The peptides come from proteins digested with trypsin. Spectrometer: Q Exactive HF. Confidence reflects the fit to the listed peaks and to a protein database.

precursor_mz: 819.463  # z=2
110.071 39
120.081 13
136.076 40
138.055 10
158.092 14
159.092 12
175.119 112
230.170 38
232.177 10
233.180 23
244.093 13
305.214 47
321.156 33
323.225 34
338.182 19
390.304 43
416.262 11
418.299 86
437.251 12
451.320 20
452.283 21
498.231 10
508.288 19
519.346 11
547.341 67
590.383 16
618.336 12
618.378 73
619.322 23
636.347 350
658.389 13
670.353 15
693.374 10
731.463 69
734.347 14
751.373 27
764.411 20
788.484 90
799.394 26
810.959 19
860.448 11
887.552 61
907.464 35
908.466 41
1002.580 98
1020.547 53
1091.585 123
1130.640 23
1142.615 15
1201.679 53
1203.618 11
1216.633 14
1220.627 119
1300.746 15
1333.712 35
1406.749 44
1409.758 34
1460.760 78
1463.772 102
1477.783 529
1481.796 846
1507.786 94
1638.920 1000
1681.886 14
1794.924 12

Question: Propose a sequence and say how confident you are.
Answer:
1. [TMTpro]-LEALGVDQAVYR: 0.99

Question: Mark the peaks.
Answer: 636.347 is y5, 1091.585 is y10, 1220.627 is y11, 175.119 is y1, 1002.580 is b7, 788.484 is b5, 418.299 is b1, 618.378 is b3, 731.463 is b4, 547.341 is b2, 887.552 is b6, 1201.679 is b9, 1020.547 is y9, 305.214 is cleaved tag, 390.304 is a1, 136.076 is immonium Y, 907.464 is y8, 321.156 is y2-NH3, 751.373 is y6, 1130.640 is b8, 619.322 is y5-NH3, 508.288 is y4, 338.182 is y2, 590.383 is a3, 1300.746 is b10, 158.092 is y1-NH3, 734.347 is y6-NH3, 437.251 is y3, 519.346 is a2

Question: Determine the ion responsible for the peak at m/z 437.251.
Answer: The ion y3 accounts for m/z 437.251: the last 3 residues (VYR), charge 1+.